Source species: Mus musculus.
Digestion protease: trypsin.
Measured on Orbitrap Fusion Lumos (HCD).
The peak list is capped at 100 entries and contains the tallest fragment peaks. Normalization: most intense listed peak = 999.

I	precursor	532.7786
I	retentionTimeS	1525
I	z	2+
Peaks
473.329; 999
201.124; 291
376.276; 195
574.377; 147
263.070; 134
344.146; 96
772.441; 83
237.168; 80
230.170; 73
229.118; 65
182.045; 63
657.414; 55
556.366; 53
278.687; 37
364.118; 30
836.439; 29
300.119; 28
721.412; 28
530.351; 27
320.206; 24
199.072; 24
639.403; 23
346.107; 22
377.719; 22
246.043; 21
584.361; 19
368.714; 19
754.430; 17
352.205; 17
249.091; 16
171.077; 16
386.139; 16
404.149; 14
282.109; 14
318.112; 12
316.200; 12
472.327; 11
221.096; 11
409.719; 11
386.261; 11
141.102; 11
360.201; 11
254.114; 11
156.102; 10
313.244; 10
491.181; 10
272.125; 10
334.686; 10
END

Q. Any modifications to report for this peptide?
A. Yes. Modification entry: oxidation on M4 and a TMT 6/10/11-plex tag on K7.

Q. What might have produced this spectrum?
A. DIDM(+15.99)TPK(+229.16), 0.99

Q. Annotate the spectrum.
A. 201.124 = a2, 221.096 = int(M(+15.99)T-CO), 229.118 = b2, 230.170 = intact tag, 249.091 = int(M(+15.99)T), 263.070 = int(DM(+15.99)), 344.146 = b3, 346.107 = int(DM(+15.99)T-H2O), 352.205 = y4-H2O²⁺, 364.118 = int(DM(+15.99)T), 376.276 = y1, 409.719 = y5-H2O²⁺, 473.329 = y2, 491.181 = b4, 556.366 = y3-H2O, 574.377 = y3, 657.414 = y4-CH4SO, 721.412 = y4, 772.441 = y5-CH4SO, 836.439 = y5

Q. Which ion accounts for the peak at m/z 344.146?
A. Ion b3 is the peak at m/z 344.146: the first 3 residues (DID), charge 1+.

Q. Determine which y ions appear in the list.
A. y1, y2, y3, y4 and y5.